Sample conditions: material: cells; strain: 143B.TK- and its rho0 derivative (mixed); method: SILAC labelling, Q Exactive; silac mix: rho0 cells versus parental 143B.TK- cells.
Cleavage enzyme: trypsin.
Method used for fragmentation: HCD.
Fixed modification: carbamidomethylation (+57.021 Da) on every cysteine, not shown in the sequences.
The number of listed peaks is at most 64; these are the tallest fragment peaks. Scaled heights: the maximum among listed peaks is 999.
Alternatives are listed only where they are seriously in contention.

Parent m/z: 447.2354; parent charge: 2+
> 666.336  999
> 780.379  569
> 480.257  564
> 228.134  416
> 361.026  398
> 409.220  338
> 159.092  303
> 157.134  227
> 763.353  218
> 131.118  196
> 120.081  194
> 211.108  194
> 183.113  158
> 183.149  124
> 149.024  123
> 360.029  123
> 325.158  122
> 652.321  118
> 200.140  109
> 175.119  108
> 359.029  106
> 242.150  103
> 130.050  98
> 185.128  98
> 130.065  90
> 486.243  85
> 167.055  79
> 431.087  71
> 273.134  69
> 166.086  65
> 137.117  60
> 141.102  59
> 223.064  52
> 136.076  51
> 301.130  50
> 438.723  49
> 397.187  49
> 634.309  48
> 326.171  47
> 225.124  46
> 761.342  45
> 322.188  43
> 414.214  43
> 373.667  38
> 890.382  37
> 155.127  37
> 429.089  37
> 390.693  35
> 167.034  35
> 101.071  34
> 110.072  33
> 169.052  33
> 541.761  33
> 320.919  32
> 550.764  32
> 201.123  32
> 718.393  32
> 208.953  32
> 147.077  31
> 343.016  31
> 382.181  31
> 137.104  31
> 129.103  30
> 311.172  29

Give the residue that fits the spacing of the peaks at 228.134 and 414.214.
For a gap of 186.080, the match is tryptophan (W), with residue mass 186.079.

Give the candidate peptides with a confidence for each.
INWASFR
Confidence: very strong, 99%
Also possible: none

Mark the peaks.
y5 (666.34); y6 (780.38); y4 (480.26); b2 (228.13); y3 (409.22); imm W (159.09); y6-NH3 (763.35); imm F (120.08); b2-NH3 (211.11); y5-NH3^2 (325.16); a2 (200.14); y1 (175.12); int(NW-CO) (273.13); int(NW) (301.13); precursor-NH3^2 (438.72); b3-NH3 (397.19); y2 (322.19); b3 (414.21); y6^2 (390.69); y6-NH3^2 (382.18)

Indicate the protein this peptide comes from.
Coiled-coil domain-containing protein 8 (CCDC8, Q9H0W5), residues 269 to 275.

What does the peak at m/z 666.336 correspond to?
m/z 666.336 is y5: the last 5 residues (WASFR), charge 1+.

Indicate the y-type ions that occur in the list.
y1, y2, y3, y4, y5 and y6.

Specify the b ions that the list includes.
b2 and b3.